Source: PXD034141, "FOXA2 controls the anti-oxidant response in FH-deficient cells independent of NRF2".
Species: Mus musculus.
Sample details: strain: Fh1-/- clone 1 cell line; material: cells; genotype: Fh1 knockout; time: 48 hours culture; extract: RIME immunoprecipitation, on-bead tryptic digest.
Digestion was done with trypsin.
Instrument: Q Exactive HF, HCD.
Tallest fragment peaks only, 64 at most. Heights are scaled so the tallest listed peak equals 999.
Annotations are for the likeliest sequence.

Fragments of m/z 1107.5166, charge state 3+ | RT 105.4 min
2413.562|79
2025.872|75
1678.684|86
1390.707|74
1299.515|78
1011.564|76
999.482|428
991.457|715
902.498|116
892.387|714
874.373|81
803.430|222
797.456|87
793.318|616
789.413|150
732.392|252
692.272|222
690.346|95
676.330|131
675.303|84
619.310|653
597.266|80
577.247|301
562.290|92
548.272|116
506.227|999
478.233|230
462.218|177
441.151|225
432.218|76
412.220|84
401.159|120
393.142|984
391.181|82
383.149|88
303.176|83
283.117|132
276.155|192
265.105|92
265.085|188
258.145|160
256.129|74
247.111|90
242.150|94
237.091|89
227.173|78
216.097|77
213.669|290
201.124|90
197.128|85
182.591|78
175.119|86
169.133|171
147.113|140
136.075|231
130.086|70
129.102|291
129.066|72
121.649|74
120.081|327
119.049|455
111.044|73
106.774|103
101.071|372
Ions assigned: 147.113 (y1 +K), 276.155 (y2 +E), 391.181 (y3 +D), 462.218 (y4 +A), 577.247 (y5 +D), 692.272 (y6 +D), 793.318 (y7 +T), 892.387 (y8 +V), 991.457 (y9 +V), 1678.684 (y15), 265.085 (b2 +C(triox)L), 393.142 (b3 +Q), 506.227 (b4 +L), 619.310 (b5 +I), 732.392 (b6 +L), 803.430 (b7 +A), 902.498 (b8 +V), 129.102 (y1-H2O), 130.086 (y1-NH3), 258.145 (y2-H2O), 874.373 (y8-H2O), 237.091 (a2), 478.233 (a4), 169.133 (int(PV-CO)), 197.128 (int(PV)), 201.124 (int(LS)), 216.097 (int(TN)), 227.173 (int(LI)), 242.150 (int(LQ)), 412.220 (int(PVTN)), 101.071 (Imm-Q)
Proposed sequence: C(triox)LQLILAVLSPVTNEDEDDNVVVTDDADEK
Match confidence: 0.85
Close rivals: none close
Chemical formula: C138H226N34O58S | Calculated monoisotopic mass: 3319.5501 Da | Error: -6.7 ppm | Intensity explained: 66% | Backbone bonds with an ion: 17 of 29 | From protein: Myb-binding protein 1A (Mybbp1a, Q7TPV4) | Measured neutral mass: 3319.528 Da | Order not shown by the fragments: C1-L2, L9-E15, D16-V21